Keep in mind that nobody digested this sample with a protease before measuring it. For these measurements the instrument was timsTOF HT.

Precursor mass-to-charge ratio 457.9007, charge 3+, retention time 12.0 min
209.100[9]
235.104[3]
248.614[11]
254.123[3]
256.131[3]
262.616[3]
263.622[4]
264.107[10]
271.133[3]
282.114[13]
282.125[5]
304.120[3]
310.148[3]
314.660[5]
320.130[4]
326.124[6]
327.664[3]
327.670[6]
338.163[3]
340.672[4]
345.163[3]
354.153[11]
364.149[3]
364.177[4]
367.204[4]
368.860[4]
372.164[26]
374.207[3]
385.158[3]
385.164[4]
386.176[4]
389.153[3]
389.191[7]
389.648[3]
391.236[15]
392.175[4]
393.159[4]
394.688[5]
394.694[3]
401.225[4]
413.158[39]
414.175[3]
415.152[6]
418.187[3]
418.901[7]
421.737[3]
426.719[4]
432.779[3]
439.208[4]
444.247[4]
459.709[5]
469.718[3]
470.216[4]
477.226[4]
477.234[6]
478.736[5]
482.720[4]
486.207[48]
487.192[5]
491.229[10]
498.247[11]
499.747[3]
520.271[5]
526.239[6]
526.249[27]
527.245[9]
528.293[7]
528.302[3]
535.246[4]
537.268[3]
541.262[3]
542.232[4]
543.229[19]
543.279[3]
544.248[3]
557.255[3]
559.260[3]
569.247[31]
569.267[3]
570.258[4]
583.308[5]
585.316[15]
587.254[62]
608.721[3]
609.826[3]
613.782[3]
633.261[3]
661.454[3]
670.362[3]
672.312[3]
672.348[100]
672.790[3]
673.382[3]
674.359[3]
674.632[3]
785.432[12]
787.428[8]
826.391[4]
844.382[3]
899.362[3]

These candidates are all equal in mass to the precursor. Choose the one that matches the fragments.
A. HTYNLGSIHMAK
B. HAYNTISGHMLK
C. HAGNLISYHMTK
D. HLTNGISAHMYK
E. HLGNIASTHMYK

B
How many b and y ions does each candidate match? 0 for A, 11 for B, 1 for C, 0 for D and 0 for E.

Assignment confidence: almost certain
Identified fragments: b2 209.100, int. GHM 326.124, y6-H2O++ 327.670, b3-H2O 354.153, b3 372.164, y3-NH3 374.207, y3 391.236, int. SGHM 413.158, int. GHML 439.208, b9-NH3++ 482.720, b4 486.207, b9++ 491.229, y4 528.293, a5 559.260, b5-H2O 569.247, y5 585.316, b5 587.254, y6 672.348, y7 785.432, b8-H2O 826.391, b8 844.382